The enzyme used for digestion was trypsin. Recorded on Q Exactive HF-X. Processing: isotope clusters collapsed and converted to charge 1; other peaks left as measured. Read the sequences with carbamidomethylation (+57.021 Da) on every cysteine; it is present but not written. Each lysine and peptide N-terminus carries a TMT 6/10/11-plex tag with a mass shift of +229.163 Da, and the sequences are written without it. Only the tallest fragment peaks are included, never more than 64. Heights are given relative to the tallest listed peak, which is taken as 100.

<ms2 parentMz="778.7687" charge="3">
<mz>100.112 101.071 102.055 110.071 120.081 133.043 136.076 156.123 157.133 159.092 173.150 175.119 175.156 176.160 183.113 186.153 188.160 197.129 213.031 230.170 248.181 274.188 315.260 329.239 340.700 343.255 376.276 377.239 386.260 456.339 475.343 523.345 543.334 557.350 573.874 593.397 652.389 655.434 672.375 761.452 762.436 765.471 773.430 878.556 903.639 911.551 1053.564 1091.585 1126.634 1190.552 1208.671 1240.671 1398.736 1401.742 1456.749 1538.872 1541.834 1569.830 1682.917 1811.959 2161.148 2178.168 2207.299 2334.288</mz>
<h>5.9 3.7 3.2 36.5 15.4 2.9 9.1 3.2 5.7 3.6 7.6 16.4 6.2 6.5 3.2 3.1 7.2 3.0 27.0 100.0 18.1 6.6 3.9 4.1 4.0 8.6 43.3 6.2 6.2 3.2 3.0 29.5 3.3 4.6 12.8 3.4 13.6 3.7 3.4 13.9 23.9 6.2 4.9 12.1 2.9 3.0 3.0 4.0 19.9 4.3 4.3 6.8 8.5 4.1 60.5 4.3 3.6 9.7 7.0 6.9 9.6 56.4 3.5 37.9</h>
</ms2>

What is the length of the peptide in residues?
It has 13 residues.

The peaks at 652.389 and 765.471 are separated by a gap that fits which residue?
Gap 113.082: leucine or isoleucine (L/I), residue mass 113.084.

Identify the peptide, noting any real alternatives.
FNYKDNTDLIEFK (99%)

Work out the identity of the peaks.
immonium E 102.06, immonium F 120.08, immonium Y 136.08, intact tag 230.17, y1 376.28, b1 377.24, y2 523.35, y3 652.39, y4 765.47, y5 878.56, b5 1126.63, y8 1208.67, b6 1240.67, b8 1456.75, a9 1541.83, b9 1569.83, b10 1682.92, b11 1811.96, prec 2334.29

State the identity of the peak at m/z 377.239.
The peak at m/z 377.239 comes from b1, that is, the first residue (F), charge 1+.

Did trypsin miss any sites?
Missed sites: 1, after K4.

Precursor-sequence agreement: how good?
The deviation from the calculated m/z of 778.7698 is -1.4 ppm.

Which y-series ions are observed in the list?
y1, y2, y3, y4, y5 and y8.